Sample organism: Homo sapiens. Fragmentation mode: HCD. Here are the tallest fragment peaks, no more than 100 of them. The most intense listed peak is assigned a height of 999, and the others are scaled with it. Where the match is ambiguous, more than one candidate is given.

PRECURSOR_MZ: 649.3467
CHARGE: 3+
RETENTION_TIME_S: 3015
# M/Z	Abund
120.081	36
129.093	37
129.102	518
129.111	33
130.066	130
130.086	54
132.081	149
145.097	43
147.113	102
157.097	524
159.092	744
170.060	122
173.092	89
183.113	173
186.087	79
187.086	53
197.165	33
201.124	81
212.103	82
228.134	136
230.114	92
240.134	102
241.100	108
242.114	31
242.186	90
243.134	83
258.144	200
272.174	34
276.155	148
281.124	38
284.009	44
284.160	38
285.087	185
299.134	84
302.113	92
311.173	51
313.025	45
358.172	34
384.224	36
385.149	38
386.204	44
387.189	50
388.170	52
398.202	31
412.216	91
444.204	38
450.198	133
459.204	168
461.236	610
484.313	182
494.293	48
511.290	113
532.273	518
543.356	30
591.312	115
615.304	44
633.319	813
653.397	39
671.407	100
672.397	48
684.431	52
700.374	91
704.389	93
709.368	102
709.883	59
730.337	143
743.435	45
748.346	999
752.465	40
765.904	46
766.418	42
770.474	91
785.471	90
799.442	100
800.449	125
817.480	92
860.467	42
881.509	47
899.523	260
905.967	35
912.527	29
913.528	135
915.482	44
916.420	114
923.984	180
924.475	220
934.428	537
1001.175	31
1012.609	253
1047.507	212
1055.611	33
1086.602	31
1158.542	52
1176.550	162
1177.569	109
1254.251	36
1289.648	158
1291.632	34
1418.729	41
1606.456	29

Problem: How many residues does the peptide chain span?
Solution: Its length is 18 residues.

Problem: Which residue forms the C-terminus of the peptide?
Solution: K, lysine.

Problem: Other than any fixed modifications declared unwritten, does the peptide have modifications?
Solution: No modification to report.

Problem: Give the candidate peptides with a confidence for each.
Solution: VGATSLKLEIWDTAGQEK
Estimated confidence: 99%

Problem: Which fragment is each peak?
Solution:
a2: 129.102
y2-NH3²⁺: 130.066
y1-NH3: 130.086
int. AT-CO: 145.097
y1: 147.113
b2: 157.097
immonium W: 159.092
int. AT: 173.092
int. SL-H2O: 183.113
int. GQ: 186.087
int. SL: 201.124
int. GAT-H2O: 212.103
b3: 228.134
int. GAT: 230.114
int. LK: 242.186
int. LE: 243.134
y2-H2O: 258.144
y2: 276.155
int. WD: 302.113
b4-H2O: 311.173
int. TAGQ: 358.172
y3-H2O: 386.204
y3-NH3: 387.189
b5-H2O: 398.202
y4-NH3: 444.204
y8-NH3²⁺: 459.204
y4: 461.236
int. LKLE: 484.313
b6-H2O: 511.290
y5: 532.273
y6-H2O: 615.304
y6: 633.319
y12-H2O²⁺: 700.374
y12²⁺: 709.368
y7-H2O: 730.337
y7: 748.346
b8-H2O: 752.465
y13²⁺: 765.904
b8: 770.474
b9-H2O: 881.509
b9: 899.523
y8-H2O: 916.420
y17²⁺: 923.984
y8: 934.428
b10: 1012.609
y9: 1047.507
y10-H2O: 1158.542
y10: 1176.550
y11: 1289.648

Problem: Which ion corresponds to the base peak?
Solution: You are looking at y7 at m/z 748.346, which corresponds to the last 7 residues (DTAGQEK), charge 1+.